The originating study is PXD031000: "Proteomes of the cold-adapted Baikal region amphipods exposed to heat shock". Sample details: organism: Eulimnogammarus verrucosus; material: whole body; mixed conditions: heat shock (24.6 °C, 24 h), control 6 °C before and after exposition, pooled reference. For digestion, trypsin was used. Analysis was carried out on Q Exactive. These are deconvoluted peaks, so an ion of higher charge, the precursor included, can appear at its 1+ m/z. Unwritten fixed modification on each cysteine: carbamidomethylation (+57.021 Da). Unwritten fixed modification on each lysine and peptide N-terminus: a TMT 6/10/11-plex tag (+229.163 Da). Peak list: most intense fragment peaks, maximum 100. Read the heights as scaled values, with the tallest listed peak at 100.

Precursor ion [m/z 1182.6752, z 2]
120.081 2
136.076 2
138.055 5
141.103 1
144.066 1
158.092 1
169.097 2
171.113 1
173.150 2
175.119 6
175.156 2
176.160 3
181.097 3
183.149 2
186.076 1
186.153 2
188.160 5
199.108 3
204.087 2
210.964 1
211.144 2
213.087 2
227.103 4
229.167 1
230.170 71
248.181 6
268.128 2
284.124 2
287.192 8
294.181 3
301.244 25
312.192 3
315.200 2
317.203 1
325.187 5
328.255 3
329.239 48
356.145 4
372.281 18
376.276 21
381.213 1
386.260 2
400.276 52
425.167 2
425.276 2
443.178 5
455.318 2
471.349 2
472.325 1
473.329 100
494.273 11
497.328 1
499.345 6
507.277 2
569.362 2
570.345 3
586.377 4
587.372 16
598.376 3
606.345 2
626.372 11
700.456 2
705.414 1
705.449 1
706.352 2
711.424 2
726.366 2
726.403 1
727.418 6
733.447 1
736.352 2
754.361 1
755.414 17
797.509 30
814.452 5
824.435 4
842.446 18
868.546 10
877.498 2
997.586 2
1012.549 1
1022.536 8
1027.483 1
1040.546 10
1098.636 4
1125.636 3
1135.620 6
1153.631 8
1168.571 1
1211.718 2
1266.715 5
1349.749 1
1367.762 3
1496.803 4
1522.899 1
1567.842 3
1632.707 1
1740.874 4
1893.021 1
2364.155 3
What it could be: {"VAPEESPTLLTEAPLNPK": "99%"}
PTMs: only the fixed ones | Elemental formula: C101[13C]8H180N22[15N]2O33 | Share of listed intensity explained: 82% | Bonds covered: 16 of 17 | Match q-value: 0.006 | Order not fixed by the main ion series: P7-T8
Annotation: 141.103 int(AP-CO) | 169.097 int(AP) | 171.113 int(PT-CO) | 181.097 int(PT-H2O) | 183.149 int(PL-CO) | 199.108 int(PT) | 211.144 int(PL) | 227.103 int(PE) | 230.170 tag ion | 294.181 int(PTL-H2O) | 301.244 a1 | 312.192 int(PTL) | 325.187 int(PLN) | 329.239 b1 | 356.145 int(PEE) | 372.281 a2 | 376.276 y1 | 400.276 b2 | 425.276 int(PTLL) | 443.178 int(PEES) | 455.318 y2-H2O | 473.329 y2 | 497.328 b3 | 569.362 y3-H2O | 570.345 y3-NH3 | 587.372 y3 | 598.376 a4 | 626.372 b4 | 700.456 y4 | 727.418 a5 | 755.414 b5 | 797.509 y5 | 814.452 a6 | 824.435 b6-H2O | 842.446 b6 | 868.546 y6 | 997.586 y7 | 1012.549 a8 | 1022.536 b8-H2O | 1040.546 b8 | 1098.636 y8 | 1125.636 a9 | 1135.620 b9-H2O | 1153.631 b9 | 1211.718 y9 | 1266.715 b10 | 1349.749 b11-H2O | 1367.762 b11 | 1496.803 b12 | 1522.899 y12 | 1567.842 b13